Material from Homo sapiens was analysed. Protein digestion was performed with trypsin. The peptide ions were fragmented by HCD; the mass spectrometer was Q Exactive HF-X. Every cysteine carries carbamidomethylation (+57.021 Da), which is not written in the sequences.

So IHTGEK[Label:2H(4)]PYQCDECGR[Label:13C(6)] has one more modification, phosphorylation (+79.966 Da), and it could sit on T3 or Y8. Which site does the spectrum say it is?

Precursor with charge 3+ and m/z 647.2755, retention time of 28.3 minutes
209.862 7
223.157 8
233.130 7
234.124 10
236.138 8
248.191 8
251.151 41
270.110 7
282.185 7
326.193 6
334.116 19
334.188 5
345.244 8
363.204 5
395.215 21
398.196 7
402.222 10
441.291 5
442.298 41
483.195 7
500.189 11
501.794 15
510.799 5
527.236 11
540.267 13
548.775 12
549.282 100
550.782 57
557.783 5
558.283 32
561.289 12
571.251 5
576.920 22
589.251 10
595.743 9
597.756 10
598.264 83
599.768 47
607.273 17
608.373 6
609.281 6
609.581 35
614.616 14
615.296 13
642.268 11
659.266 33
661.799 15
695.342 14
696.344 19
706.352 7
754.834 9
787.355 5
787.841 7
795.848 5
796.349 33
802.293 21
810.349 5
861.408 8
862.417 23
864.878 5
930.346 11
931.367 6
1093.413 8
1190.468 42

T3 is the site: IHT[Phospho]GEK[Label:2H(4)]PYQCDECGR[Label:13C(6)]. Looking at y9^2 at 595.743, y10^2 at 661.799 and y9 at 1190.468, the match is with T3, not with Y8.

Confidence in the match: high, 99%
Labelled peaks:
398.196,y3
527.236,y4
642.268,y5
802.293,y6
930.346,y7
1093.413,y8
1190.468,y9
595.743,y9^2
661.799,y10^2
754.834,y12^2
609.581,y14^3
251.151,b2
796.349,y13-H3PO4^2
864.878,y14-H3PO4^2
334.188,b3-H3PO4
223.157,a2
614.616,precursor-H3PO4^3